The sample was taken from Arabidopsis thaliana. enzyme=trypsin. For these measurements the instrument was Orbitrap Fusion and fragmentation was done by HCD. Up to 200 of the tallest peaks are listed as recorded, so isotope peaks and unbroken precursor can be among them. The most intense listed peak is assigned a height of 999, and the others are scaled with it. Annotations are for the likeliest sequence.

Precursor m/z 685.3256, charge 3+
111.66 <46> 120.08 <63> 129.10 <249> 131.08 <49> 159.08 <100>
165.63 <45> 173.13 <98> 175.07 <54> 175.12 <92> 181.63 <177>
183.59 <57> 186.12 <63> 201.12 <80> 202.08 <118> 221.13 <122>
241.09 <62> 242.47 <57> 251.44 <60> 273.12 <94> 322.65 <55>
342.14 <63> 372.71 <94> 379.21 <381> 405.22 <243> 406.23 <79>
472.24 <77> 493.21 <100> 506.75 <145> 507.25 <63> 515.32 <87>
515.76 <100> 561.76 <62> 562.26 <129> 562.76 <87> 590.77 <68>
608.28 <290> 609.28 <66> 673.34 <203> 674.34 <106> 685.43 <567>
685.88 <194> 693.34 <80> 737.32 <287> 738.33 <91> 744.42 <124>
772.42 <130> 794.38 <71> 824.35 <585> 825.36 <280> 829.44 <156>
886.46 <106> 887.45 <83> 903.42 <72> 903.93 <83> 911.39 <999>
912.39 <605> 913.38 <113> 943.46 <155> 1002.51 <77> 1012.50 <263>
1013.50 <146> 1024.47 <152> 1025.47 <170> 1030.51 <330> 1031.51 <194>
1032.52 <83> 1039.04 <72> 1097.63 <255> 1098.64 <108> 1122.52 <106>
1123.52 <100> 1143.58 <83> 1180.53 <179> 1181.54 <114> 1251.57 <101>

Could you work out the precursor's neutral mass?
2052.955 Da, found by subtracting 1.00728 from the m/z and multiplying the difference by 3.

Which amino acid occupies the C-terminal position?
Arginine, symbol R.

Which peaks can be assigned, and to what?
  120.08 immonium F
  173.13 internal SL-CO
  175.07 internal SS
  175.12 y1
  201.12 internal SL
  202.08 internal GGS
  221.13 a2
  379.21 y3
  405.22 b3
  406.23 b3 13C
  472.24 b10 2+
  506.75 b11-H2O 2+
  507.25 b11-H2O 2+ 13C
  515.76 b11 2+
  608.28 y5
  609.28 y5 13C
  673.34 b6
  737.32 y6
  738.33 y6 13C
  744.42 a7
  772.42 b7
  824.35 y7
  825.36 y7 13C
  829.44 b8
  886.46 b9
  903.42 y18 2+
  903.93 y18 2+ 13C
  911.39 y8
  912.39 y8 13C
  913.38 y8 13C2
  943.46 b10
  1002.51 a11
  1012.50 b11-H2O
  1013.50 b11-H2O 13C
  1024.47 y9
  1025.47 y9 13C
  1030.51 b11
  1031.51 b11 13C
  1032.52 b11 13C2
  1143.58 b12

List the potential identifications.
TFRPGNVGGGSLSSENDGFR
Match confidence: very high